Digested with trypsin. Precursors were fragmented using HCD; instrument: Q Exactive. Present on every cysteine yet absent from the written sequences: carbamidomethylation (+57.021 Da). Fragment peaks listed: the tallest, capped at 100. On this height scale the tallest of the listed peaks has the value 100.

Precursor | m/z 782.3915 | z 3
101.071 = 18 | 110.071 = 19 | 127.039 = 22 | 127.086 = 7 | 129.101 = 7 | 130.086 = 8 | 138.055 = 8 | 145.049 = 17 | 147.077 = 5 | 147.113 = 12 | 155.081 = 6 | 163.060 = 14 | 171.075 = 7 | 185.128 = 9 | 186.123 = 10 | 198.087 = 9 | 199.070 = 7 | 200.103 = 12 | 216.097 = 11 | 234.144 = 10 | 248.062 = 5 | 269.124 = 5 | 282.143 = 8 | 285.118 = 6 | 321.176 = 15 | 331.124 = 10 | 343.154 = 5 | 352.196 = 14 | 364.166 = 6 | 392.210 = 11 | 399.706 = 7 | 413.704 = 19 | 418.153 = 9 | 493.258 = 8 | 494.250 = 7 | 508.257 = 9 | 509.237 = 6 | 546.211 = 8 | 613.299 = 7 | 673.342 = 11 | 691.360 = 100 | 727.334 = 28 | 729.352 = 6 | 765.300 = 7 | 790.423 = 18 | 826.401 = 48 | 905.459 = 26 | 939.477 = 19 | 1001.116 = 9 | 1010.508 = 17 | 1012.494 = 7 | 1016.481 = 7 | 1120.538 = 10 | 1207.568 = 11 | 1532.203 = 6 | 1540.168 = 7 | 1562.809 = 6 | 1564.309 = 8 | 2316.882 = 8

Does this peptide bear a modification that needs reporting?
Modifications to report: none.

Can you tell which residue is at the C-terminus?
Lysine, i.e. K.

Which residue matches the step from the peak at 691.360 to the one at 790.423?
That is a gap of 99.063, so it matches valine (V) (residue mass 99.068).

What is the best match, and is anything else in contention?
TLHSSSNVLAQSSQDVPTTASSK
Probability: 99%

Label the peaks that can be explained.
immonium Q at 101.071 | immonium H at 110.071 | y1-H2O at 129.101 | y1-NH3 at 130.086 | y1 at 147.113 | int LA at 185.128 | int QS-H2O at 198.087 | int AQ at 200.103 | int QS at 216.097 | y2 at 234.144 | y3 at 321.176 | int SQD at 331.124 | b3 at 352.196 | b7^2+ at 364.166 | y4 at 392.210 | b8^2+ at 413.704 | int SSQD at 418.153 | y5 at 493.258 | b5-H2O at 508.257 | b6 at 613.299 | y7-H2O at 673.342 | y7 at 691.360 | b7 at 727.334 | y8 at 790.423 | b8 at 826.401 | y9 at 905.459 | b9 at 939.477 | b10 at 1010.508 | y10-NH3 at 1016.481 | y11 at 1120.538 | y12 at 1207.568

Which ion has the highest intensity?
The signal at m/z 691.360 is annotated y7: the last 7 residues (PTTASSK), charge 1+.

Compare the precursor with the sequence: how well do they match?
theoretical_mz=782.3908; error=+0.9 ppm.